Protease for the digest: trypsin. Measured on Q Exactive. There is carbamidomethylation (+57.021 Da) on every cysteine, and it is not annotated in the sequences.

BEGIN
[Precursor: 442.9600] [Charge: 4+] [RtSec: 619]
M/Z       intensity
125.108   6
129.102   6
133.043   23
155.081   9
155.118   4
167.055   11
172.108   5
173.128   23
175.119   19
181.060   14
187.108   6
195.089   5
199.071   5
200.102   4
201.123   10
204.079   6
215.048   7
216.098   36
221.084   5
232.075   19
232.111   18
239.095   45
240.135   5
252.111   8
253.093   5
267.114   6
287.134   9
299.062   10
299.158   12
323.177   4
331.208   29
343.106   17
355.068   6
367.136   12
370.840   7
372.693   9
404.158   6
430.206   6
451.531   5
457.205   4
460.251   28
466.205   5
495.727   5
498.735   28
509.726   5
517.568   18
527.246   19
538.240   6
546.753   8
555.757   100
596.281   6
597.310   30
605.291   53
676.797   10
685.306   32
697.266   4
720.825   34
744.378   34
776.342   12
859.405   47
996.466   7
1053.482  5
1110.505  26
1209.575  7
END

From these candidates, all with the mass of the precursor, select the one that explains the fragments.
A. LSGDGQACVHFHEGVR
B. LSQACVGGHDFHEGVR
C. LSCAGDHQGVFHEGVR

Choose B, LSQACVGGHDFHEGVR.

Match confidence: confident
Interpreted peaks: 133.043: imm(C(cam)) | 172.108: int QA-CO | 173.128: a_2 | 175.119: y_1 | 195.089: int GH | 200.102: int QA | 201.123: b_2 | 204.079: int AC-CO | 216.098: int SQ | 232.075: int AC | 252.111: int GGH | 253.093: int HD | 287.134: int SQA | 299.158: y_5 2+ | 331.208: y_3 | 367.136: int GGHD | 370.840: y_10 3+ | 372.693: y_6 2+ | 430.206: y_7 2+ | 457.205: y_12 3+ | 460.251: y_4 | 498.735: y_8 2+ | 527.246: y_9 2+ | 546.753: y_10-H2O 2+ | 555.757: y_10 2+ | 596.281: y_11-H2O 2+ | 597.310: y_5 | 605.291: y_11 2+ | 676.797: y_12-NH3 2+ | 685.306: y_12 2+ | 720.825: y_13 2+ | 744.378: y_6 | 776.342: y_14-NH3 2+ | 859.405: y_7 | 996.466: y_8 | 1053.482: y_9 | 1110.505: y_10 | 1209.575: y_11